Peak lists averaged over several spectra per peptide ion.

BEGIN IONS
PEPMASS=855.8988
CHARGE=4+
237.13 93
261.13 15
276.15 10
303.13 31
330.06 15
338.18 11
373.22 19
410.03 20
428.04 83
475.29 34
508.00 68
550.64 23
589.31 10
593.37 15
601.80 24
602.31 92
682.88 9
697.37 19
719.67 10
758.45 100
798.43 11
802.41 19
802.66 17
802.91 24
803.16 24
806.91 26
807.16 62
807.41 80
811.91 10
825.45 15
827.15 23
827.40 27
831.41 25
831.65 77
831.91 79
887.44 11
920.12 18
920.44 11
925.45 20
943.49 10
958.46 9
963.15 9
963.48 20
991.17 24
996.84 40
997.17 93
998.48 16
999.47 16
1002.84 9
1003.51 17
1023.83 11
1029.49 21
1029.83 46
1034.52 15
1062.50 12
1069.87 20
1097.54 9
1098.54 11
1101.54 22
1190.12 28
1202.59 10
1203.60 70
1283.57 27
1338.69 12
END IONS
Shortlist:
1. H[Phospho]VTLNGSEES[Phospho]IITDDERPFVAHRPSAVQR, probability 20%
2. H[Phospho]VTLNGSEESIIT[Phospho]DDERPFVAHRPSAVQR, probability 20%
3. H[Phospho]VTLNGS[Phospho]EESIITDDERPFVAHRPSAVQR, probability 10%
4. H[Phospho]VT[Phospho]LNGSEESIITDDERPFVAHRPSAVQR, probability 10%
5. something else, probability 40%
Positional isomers that this scan does not fully resolve.
Fragment ions under the best match: y14^3+ 550.64; y12^2+ 682.88; y14^2+ 825.45; precursor-98^4+ 831.41; precursor-98^4+ isotope 831.65; precursor-98^4+ 2nd isotope 831.91

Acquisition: organism=Escherichia coli. Fragmentation mode: HCD.